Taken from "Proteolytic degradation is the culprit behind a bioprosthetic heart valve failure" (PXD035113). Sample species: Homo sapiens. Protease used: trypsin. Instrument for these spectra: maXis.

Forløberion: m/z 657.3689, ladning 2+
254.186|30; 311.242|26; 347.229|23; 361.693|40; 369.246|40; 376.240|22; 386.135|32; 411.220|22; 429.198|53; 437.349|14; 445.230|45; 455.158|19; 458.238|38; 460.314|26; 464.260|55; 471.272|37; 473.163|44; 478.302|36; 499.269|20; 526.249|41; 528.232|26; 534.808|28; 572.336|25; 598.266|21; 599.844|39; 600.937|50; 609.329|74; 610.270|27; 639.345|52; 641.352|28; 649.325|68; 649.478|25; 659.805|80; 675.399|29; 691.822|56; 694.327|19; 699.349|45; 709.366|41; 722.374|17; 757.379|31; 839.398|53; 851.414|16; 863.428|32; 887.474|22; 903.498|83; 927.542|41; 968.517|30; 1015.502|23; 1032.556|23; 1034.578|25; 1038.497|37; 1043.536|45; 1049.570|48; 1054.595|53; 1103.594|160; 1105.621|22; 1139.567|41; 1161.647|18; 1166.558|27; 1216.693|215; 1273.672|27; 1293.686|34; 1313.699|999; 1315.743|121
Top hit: PLAEDITNILSK
Confidence: 0.99
Could also be: none in contention
Calculated mass: 1312.7238 Da
Error: -0.4 ppm
Specificity: one end was not made by the enzyme
Order not fixed by the main ion series: T7-N8, L10-K12
Identified fragments:
347.229  y3
460.314  y4
675.399  y6
903.498  y8
1032.556  y9
1103.594  y10
1216.693  y11
411.220  b4
526.249  b5
639.345  b6
599.844  y11-H2O++
722.374  b7-H2O
254.186  a3
429.198  internal LAED